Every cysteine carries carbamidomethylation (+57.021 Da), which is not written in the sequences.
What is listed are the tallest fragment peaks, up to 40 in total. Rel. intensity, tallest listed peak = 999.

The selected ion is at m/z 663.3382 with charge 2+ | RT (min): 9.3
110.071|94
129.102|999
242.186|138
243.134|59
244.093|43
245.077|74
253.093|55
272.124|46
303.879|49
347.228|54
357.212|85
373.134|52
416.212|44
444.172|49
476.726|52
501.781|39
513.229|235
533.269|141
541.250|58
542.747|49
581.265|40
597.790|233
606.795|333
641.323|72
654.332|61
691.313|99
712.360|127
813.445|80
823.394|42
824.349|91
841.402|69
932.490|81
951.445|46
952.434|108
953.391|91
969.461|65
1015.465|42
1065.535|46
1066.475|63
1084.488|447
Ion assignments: 513.229 (y(4)), 641.323 (y(5) +K), 712.360 (y(6) +A), 841.402 (y(7) +E), 969.461 (y(8) +Q), 1084.488 (y(9) +D), 542.747 (y(9)++), 606.795 (y(10)++ +K), 242.186 (b(2) +LK), 357.212 (b(3) +D), 813.445 (b(7)), 1065.535 (b(9) +HD), 533.269 (b(9)++), 597.790 (b(10)++ +E), 243.134 (y(2)-H2O), 823.394 (y(7)-H2O), 951.445 (y(8)-H2O), 952.434 (y(8)-NH3), 476.726 (y(8)-NH3++), 1066.475 (y(9)-H2O), 932.490 (b(8)-H2O), 654.332 (parent-H2O++), 244.093 (int DQ), 245.077 (int DE), 253.093 (int HD), 373.134 (int DQE), 444.172 (int DQEA), 110.071 (Imm-H)
Possible identities:
  LKDQEAKHDEL | confident
Modifications: none
Molecular formula: C56H92N16O21
Calculated mass: 1324.6623 Da
Error: -0.3 ppm
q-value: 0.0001
Order not fixed by the main ion series: H8-D9

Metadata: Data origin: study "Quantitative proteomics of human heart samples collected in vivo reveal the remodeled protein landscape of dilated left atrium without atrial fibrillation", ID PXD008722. Taxonomy: Homo sapiens. Experimental condition: material: right atrium biopsy; clinical group: mitral valve regurgitation; fraction: 4. The peptides result from digestion with trypsin. Instrument and fragmentation method: Q Exactive, HCD.